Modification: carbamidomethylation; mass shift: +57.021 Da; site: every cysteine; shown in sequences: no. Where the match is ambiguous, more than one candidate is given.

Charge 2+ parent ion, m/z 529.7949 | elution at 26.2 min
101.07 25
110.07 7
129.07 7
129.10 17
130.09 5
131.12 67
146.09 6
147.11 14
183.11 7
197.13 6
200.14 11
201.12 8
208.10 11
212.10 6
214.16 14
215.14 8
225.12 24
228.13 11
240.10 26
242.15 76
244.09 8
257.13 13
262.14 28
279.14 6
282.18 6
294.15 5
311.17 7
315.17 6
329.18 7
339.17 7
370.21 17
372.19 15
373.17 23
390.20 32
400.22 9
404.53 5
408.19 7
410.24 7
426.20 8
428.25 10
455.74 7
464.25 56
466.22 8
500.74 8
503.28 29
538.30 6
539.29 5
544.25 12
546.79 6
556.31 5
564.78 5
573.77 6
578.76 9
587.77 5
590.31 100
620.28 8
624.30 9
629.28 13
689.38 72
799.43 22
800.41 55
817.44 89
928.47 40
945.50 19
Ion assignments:
y1 +K 147.11
y2 +D 262.14
y3 +Q 390.20
y4 +L 503.28
y5 +S 590.31
y7 +NL 817.44
b2 +QL 242.15
b5 +NLS 556.31
y1-H2O 129.10
y1-NH3 130.09
y3-H2O 372.19
y3-NH3 373.17
y7-H2O 799.43
y7-NH3 800.41
y7-H2O^2+ 400.22
b2-NH3 225.12
b3-NH3 339.17
b5-H2O 538.30
b5-NH3 539.29
a1 101.07
a2 214.16
int LS-H2O 183.11
int LN-CO 200.14
int LS 201.12
int LN 228.13
int QD 244.09
int SLQ-H2O 311.17
int NLS 315.17
int SLQ 329.18
int LNLS 428.25
ID: QLNLSLQDK
Reliability: tentative
Also possible: QLNLLSQDK (speculative); LQNLLSQDK (speculative)
The order of two neighbouring residues is in doubt.
Precursor neutral mass: 1057.575 Da

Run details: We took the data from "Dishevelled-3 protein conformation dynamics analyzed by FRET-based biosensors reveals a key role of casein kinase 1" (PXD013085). Source species: Homo sapiens. Experimental condition: strain: HEK293; material: immunoprecipitated FLAG-DVL3 gel band from cells; genotype: FLAG-DVL3 overexpression; extract: TiO2 phosphopeptide enrichment; method: nanoLC-MS/MS DDA HCD, 65 min gradient. The enzyme used for digestion was trypsin. Fragmentation | HCD.